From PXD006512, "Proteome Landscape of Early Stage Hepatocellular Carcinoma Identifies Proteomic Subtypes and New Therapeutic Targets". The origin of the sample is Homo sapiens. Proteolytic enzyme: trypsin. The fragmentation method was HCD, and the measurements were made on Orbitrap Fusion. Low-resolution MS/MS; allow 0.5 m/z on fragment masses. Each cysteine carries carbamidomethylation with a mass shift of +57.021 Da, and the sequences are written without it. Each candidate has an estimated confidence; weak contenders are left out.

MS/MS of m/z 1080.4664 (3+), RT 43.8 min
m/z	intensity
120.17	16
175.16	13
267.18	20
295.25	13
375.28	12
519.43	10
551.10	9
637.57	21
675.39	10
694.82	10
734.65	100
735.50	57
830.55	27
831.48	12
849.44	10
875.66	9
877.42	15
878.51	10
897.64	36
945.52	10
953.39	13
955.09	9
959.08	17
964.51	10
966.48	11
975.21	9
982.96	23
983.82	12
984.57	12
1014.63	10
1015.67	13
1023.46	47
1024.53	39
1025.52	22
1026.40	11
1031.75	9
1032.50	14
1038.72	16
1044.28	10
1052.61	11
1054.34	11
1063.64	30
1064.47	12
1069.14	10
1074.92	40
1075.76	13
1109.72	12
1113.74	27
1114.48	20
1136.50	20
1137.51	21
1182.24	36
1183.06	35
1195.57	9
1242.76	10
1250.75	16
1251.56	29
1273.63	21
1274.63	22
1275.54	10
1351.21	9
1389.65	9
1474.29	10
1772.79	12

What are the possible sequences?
{"FFASSSLHHTSECTQMDHLGCMHYTVR": "near certain"}

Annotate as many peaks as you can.
175.16  y1
375.28  y3
675.39  y5
966.48  y7
1023.46  y8
1136.50  y9
1273.63  y10
694.82  y11++
955.09  y15++
1113.74  y18++
1182.24  y19++
1250.75  y20++
959.08  y24+++
1031.75  y26+++
295.25  b2
877.42  b8
1014.63  b9
1052.61  b18++
1137.51  b20++
267.18  a2
849.44  a8
1074.92  precursor-H2O+++
120.17  imm. F
878.51  b8 M+1
1024.53  y8 M+1